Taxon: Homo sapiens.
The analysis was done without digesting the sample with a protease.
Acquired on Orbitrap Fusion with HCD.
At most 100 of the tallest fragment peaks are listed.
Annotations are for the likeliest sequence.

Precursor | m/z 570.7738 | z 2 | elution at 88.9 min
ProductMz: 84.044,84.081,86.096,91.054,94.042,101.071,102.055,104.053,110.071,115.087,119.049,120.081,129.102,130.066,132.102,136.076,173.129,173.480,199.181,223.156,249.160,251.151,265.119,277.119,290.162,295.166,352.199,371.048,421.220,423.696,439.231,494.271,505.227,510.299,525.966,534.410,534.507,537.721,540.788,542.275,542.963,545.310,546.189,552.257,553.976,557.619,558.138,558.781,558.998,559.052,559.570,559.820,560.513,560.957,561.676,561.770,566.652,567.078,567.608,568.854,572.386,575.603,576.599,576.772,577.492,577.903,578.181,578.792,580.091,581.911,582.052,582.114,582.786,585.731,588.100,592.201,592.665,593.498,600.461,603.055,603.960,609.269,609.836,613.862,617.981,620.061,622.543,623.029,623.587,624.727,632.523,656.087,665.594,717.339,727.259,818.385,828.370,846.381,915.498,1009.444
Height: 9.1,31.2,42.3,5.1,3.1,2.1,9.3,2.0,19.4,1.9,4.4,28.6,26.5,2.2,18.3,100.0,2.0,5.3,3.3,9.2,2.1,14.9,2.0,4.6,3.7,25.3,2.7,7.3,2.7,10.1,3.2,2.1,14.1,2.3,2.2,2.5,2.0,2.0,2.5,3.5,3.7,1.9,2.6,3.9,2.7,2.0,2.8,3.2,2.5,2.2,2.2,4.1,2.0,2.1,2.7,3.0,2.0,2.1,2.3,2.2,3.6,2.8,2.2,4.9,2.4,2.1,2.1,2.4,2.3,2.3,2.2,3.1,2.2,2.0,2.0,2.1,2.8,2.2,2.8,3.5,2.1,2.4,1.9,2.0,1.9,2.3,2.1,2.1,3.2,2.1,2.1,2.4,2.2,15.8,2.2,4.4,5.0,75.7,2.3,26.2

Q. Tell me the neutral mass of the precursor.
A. The calculation (m/z − 1.00728) × 2 returns 1139.533 Da.

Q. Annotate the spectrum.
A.
y1 132.10
y2 295.17
b2 251.15
b3 352.20
b4 439.23
b6 717.34
b7 846.38
b7++ 423.70
b8 1009.44
b8++ 505.23
b4-H2O 421.22
b5-H2O 552.26
b7-H2O 828.37
a2 223.16
a7 818.39
prec-H2O++ 561.77
int. FE 277.12
E-H2O immonium 84.04
L/I immonium 86.10
E immonium 102.06
M immonium 104.05
H immonium 110.07
F immonium 120.08
Y immonium 136.08

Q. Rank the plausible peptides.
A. HLTSMFEYL, 0.99

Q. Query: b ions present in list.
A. b2, b3, b4, b6, b7 and b8.

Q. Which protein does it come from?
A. Cyclin-dependent kinase 9 (CDK9, P50750), residues 331 to 339.

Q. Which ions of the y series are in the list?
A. y1 and y2.